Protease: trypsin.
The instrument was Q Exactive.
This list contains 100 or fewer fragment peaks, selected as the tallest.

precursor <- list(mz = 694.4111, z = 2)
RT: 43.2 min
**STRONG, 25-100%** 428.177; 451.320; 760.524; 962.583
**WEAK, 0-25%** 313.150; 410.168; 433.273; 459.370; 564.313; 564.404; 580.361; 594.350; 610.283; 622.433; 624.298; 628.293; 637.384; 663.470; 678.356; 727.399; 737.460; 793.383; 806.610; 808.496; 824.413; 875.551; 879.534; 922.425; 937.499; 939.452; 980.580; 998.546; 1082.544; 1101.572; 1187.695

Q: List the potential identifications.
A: SLPQSDPVLK[TMTpro]
Est. probability: 0.99

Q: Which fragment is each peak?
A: 760.524 (y4); 428.177 (int. PQSD); 962.583 (y6); 451.320 (y1); 594.350 (y8²⁺); 564.404 (y2); 875.551 (y5); 628.293 (b6); 313.150 (int. PQS); 1187.695 (y8); 937.499 (b9); 663.470 (y3); 610.283 (b6-H2O); 824.413 (b8); 624.298 (int. PQSDPV)

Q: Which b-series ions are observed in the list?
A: b6, b8 and b9.

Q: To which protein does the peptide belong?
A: Glyoxalase domain-containing protein 4 (GLOD4, Q9HC38), residues 146 to 155.

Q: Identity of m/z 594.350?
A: m/z 594.350 corresponds to y8²⁺, i.e. the last 8 residues (PQSDPVLK), charge 2+.

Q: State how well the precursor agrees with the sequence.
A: Referenced to the computed m/z of 694.4094, the error is +2.4 ppm.